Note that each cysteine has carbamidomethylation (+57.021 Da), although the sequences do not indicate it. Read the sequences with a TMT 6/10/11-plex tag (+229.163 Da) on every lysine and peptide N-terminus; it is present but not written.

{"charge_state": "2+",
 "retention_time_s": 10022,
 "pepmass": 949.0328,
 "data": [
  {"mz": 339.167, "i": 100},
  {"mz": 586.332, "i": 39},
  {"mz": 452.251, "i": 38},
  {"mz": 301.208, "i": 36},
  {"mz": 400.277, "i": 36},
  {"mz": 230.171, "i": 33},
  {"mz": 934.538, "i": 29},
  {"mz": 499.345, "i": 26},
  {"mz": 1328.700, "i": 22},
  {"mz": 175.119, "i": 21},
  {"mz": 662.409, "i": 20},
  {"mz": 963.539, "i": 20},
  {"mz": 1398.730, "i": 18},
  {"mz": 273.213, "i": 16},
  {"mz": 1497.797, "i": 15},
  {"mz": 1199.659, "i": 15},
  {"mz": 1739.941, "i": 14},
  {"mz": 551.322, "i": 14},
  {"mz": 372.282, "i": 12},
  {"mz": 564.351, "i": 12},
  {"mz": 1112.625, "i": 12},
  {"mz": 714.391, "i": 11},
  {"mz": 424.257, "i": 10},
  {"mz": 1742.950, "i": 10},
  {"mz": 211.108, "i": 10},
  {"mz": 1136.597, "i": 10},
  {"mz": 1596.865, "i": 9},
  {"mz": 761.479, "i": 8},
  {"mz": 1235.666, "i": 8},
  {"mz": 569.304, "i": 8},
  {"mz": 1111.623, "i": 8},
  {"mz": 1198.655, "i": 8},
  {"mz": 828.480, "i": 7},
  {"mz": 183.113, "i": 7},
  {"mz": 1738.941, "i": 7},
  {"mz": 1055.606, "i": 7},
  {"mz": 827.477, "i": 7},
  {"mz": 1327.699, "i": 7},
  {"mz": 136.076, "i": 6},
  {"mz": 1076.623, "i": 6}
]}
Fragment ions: [(175.12, "y1"), (564.35, "y4"), (934.54, "y7"), (1136.60, "y9"), (1235.67, "y10"), (1398.73, "y11"), (1497.80, "y12"), (1596.87, "y13"), (301.21, "b1"), (400.28, "b2"), (499.35, "b3"), (662.41, "b4"), (761.48, "b5"), (963.54, "b7"), (1076.62, "b8"), (273.21, "a1"), (372.28, "a2"), (136.08, "imm(Y)"), (230.17, "intact tag")]
Top candidate: AVVYVSDIQELYIR (very strong, 99%)
Modifications: only the fixed ones | Calculated mass: 1896.0560 Da | Precursor mass error: -2.6 ppm | Matched intensity: 49% | Cleavages seen: 9 of 13 | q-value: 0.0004 | Source protein: Nuclear pore membrane glycoprotein 210 (NUP210, Q8TEM1) | Location: 971-984 | Protein's organism: Homo sapiens | Order not shown by the fragments: S6-D7, Q9-E10, L11-I13

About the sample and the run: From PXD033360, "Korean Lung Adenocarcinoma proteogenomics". Organism of origin: Homo sapiens. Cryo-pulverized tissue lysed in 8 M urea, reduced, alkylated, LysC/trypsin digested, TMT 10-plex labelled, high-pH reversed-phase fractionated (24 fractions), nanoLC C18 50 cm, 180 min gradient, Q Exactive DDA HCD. Sample conditions: material: lung tissue; clinical group: never-smoker lung adenocarcinoma without EGFR or ALK alteration; extract: tryptic peptides, high-pH reversed-phase fraction, global proteome; fraction: 2. Proteins were digested with trypsin. Spectra were recorded on Q Exactive using HCD fragmentation.